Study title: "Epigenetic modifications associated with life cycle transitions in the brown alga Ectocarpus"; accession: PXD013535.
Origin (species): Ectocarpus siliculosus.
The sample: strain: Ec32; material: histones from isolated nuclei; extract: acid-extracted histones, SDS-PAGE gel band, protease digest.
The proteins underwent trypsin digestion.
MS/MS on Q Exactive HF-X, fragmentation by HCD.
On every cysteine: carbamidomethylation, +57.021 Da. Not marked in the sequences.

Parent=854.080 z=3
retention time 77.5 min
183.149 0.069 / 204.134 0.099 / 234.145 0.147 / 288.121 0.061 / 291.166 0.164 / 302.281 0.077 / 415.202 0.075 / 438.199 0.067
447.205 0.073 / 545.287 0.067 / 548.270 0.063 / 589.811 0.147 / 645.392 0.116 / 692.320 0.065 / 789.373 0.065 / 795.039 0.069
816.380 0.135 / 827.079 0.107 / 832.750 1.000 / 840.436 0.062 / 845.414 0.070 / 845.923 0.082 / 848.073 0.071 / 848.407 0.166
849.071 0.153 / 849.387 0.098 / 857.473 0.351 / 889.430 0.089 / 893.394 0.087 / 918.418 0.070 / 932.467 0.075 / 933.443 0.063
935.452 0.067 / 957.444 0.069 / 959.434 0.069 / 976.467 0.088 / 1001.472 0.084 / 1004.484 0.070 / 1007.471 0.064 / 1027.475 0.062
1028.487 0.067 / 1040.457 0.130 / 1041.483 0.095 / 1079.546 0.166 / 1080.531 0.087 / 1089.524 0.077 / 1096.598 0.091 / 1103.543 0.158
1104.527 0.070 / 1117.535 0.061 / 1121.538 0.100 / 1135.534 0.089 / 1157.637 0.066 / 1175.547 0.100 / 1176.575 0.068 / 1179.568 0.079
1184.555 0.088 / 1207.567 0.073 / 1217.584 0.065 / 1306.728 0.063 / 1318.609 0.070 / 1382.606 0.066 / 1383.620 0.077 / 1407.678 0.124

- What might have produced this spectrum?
  RGMSIM(ox)NSFINDVFERVAGESGK, strong, 90%; alternatively RGM(ox)SIMNSFINDVFERVAGESGK, very weak, 5%
Too few site-determining ions to place the modification firmly.

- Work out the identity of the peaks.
  precursor-CH4SO^3 at 832.75, precursor-NH3^3 at 848.41, y10 at 1079.55, y3 at 291.17, y11^2 at 589.81, b9 at 1040.46, y13 at 1407.68, y2 at 204.13, b20^2 at 1135.53, b9-CH4SO at 976.47, b8 at 893.39, b12 isotope at 1383.62, y9 at 932.47, b22^2 at 1207.57, b8^2 at 447.21, precursor-H2O^3 at 848.07, b12-CH4SO at 1318.61, b16^2 at 957.44, b8-H2O^2 at 438.20, b5 at 545.29, b12 at 1382.61, b6 at 692.32, y6 at 548.27

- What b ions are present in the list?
  b5, b6, b8, b9, b12, b16, b20 and b22.